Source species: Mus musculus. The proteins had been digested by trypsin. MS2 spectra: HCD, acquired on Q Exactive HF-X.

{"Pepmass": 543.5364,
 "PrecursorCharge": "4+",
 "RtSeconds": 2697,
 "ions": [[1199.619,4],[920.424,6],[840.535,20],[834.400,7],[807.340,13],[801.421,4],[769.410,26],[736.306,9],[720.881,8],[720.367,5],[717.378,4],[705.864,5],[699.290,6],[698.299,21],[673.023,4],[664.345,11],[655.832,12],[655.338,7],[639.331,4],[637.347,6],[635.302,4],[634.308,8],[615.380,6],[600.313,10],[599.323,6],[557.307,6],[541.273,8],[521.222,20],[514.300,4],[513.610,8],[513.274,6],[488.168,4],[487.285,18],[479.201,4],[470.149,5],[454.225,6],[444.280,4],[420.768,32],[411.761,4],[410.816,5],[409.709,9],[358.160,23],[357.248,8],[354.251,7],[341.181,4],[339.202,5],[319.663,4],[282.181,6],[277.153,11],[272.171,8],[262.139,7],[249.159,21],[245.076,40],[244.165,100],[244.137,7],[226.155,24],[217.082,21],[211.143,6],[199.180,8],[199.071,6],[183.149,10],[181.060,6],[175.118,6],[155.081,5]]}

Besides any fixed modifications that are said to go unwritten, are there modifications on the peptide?
No, none to report.

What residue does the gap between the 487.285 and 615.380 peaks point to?
The spacing comes out at 128.095. That corresponds to lysine (K), residue mass 128.095.

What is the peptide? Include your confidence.
DEIYIPLQDEDPKKPKDK
Probability: 99%

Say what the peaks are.
183.149: internal IP-CO | 211.143: internal IP | 217.082: a2 | 226.155: internal PK | 245.076: b2 | 249.159: internal IY-CO | 262.139: y2 | 277.153: internal IY | 339.202: internal PLQ | 341.181: internal DPK | 354.251: internal PKK | 358.160: b3 | 411.761: y7-H2O 2+ | 420.768: y7 2+ | 454.225: internal PLQD | 487.285: y4 | 513.274: y13 3+ | 513.610: y13 3+ isotope | 521.222: b4 | 600.313: y10 2+ | 615.380: y5 | 634.308: b5 | 655.338: y11-H2O 2+ | 655.832: y11-NH3 2+ | 664.345: y11 2+ | 698.299: internal PLQDED | 720.881: y12 2+ | 769.410: y13 2+ | 834.400: b14-NH3 2+ | 840.535: y7 | 1199.619: y10

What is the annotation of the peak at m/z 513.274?
m/z 513.274 represents y13 3+, namely the last 13 residues (PLQDEDPKKPKDK), charge 3+.

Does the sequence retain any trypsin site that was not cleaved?
Uncut after K13 and K16; total 2.

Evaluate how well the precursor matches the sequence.
A theoretical m/z of 543.5362 puts the error at +0.3 ppm.